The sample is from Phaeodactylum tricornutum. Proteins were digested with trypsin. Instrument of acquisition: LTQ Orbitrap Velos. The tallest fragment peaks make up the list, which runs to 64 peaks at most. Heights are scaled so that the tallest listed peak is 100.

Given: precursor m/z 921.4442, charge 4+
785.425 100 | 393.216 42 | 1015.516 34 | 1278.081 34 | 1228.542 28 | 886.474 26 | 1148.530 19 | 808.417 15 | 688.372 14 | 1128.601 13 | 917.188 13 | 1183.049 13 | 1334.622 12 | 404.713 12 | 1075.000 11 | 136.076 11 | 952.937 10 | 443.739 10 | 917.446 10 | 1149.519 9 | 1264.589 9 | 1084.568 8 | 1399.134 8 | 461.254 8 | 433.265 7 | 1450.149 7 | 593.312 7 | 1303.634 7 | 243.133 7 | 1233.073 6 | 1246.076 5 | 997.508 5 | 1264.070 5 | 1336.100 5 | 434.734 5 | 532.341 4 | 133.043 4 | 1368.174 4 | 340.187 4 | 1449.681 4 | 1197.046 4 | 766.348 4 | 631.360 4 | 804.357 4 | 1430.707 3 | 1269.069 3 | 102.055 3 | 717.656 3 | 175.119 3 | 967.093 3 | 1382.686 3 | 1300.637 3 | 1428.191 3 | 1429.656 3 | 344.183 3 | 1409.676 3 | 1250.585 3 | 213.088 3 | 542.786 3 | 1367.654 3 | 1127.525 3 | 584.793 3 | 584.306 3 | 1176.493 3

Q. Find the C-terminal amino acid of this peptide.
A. R, arginine.

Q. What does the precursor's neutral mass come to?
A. With 1.00728 as the proton mass, (m/z − 1.00728) × 4 = 3681.748 Da.

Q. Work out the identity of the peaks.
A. 175.12 [y1], 688.37 [y7], 785.43 [y8], 393.22 [y8 2+], 886.47 [y9], 443.74 [y9 2+], 1015.52 [y10], 1128.60 [y11], 532.34 [b2], 808.42 [b4], 1084.57 [b6], 952.94 [b13 2+], 1075.00 [b15 2+], 1148.53 [b16 2+], 1228.54 [b17 2+], 1278.08 [b18 2+], 1334.62 [b19 2+], 1399.13 [b20 2+], 1449.68 [b21 2+], 434.73 [y9-H2O 2+], 997.51 [y10-H2O], 1269.07 [b18-H2O 2+], 917.19 [parent-NH3 4+], 243.13 [int. EL], 344.18 [int. IET], 102.06 [imm E], 133.04 [imm C(cam)], 136.08 [imm Y], 917.45 [parent-NH3 4+ M+1]

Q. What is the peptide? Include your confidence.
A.
1. (itraq8)-QVM(ox)ELYTEDGM(ox)DRPFFC(cam)VIETPGSGNVVR - 0.99

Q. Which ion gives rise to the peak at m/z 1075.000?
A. Ion: b15 2+. m/z: 1075.000. Corresponds to the first 15 residues (QVMELYTEDGMDRPF), charge 2+.

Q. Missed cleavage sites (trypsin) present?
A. No missed sites.

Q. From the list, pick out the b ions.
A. b2, b4, b6, b13, b15, b16, b17, b18, b19, b20 and b21.

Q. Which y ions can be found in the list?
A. y1, y7, y8, y9, y10 and y11.